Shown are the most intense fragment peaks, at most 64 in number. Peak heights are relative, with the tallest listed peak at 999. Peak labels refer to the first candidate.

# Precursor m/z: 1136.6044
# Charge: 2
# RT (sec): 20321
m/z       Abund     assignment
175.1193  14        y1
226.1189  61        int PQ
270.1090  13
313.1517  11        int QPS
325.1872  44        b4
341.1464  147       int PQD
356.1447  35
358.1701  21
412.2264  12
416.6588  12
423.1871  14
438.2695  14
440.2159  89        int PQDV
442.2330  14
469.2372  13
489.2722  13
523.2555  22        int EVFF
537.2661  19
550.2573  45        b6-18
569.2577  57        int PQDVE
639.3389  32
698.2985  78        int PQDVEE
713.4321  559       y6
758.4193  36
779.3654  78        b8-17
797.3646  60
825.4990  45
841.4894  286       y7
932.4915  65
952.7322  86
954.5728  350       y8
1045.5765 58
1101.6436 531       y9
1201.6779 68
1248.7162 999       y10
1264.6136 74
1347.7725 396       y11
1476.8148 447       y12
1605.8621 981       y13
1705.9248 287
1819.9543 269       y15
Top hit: GGLPQDVEEVFFLQPSQILR
How sure: firm
Molecular formula: C104H162N26O31
Monoisotopic mass: 2271.1899 Da
Mass error: +1.9 ppm
Intensity explained: 85%
Bonds covered: 11 of 19
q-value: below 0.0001
Neutral mass: 2271.194 Da

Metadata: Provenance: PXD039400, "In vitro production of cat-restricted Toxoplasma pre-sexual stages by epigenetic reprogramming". Species listed for the study: Homo sapiens and Toxoplasma gondii RH. Recorded for this sample: strain: RH AP2XII-1 mAID / AP2XI-2 mAID; material: infected human foreskin fibroblast cells; genotype: AP2XII-1 and AP2XI-2 conditional double knockdown (auxin-inducible degron); treatment: indole-3-acetic acid (AP2 depletion); time: 48 h; medium: DMEM with 10% fetal bovine serum. Peptides were generated by digestion with trypsin. The peptides were measured on Q Exactive HF.